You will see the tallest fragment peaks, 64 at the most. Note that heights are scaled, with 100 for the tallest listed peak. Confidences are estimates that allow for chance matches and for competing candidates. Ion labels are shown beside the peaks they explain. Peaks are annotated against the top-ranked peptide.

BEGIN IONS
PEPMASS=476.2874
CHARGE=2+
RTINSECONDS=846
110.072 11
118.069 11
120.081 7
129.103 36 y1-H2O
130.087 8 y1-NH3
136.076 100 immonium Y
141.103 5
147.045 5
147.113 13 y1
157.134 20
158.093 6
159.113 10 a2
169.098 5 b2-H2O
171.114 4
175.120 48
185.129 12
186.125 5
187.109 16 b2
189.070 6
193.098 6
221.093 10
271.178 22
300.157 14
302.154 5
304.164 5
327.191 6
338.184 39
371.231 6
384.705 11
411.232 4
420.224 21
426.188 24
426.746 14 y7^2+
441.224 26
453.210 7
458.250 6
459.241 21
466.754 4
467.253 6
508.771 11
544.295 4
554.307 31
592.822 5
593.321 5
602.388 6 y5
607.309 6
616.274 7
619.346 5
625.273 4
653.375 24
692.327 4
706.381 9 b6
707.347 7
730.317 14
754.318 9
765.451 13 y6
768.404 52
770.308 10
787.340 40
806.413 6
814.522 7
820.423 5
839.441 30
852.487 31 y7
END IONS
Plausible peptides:
* VSYDKLVK (confidence 90%)
PTMs: none; Formula: C44H74N10O13; Monoisotopic mass: 950.5437 Da; Mass error: +17.4 ppm; Share of listed intensity explained: 28%; Cleavages seen: 5 of 7; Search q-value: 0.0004; Residues the ladder does not order: D4-L6
Probable second peptide in the scan: LADVLHER (2+, m/z 476.77): 175.120 (y1), 185.129 (b2), 300.157 (b3), 304.164 (y2), 441.224 (y3), 554.307 (y4), 653.375 (y5), 768.404 (y6), 839.441 (y7)

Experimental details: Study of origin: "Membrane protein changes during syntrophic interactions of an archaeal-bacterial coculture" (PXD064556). The study covers Nitratidesulfovibrio vulgaris str. Hildenborough and Methanococcus maripaludis S2. The sample: material: whole cells; medium: CCMA medium, anaerobic, 37 °C; time: stationary phase. The enzyme used for digestion was trypsin. Instrument: Orbitrap Exploris 480, HCD.